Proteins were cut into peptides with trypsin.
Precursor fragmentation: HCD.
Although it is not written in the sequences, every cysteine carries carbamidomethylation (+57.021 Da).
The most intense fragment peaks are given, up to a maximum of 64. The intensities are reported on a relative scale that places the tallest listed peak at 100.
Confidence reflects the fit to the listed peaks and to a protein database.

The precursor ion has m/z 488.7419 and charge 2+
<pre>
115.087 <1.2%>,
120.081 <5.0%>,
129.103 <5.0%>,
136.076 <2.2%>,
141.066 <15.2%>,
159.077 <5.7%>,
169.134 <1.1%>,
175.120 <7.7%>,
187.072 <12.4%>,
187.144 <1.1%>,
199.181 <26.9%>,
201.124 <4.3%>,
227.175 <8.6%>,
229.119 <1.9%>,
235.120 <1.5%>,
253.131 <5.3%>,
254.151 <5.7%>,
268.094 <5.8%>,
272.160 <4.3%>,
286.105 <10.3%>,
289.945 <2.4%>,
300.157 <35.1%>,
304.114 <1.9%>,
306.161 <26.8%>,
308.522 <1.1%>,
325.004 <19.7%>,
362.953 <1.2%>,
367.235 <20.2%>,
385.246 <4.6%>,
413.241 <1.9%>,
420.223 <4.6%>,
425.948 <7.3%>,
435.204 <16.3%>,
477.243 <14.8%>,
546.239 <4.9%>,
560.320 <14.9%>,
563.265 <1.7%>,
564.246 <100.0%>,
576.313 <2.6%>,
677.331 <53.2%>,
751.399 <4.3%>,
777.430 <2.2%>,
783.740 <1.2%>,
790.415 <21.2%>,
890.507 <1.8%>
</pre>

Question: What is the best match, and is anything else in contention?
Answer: ADLIEQ[Deamidated]MR - very high, 99%

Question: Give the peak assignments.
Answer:
- 175.120: y1
- 306.161: y2
- 435.204: y3
- 564.246: y4
- 677.331: y5
- 790.415: y6
- 187.072: b2
- 300.157: b3
- 413.241: b4
- 546.239: y4-H2O
- 159.077: a2
- 272.160: a3
- 385.246: a4
- 199.181: LI-CO internal
- 201.124: DL-CO internal
- 227.175: LI internal
- 229.119: DL internal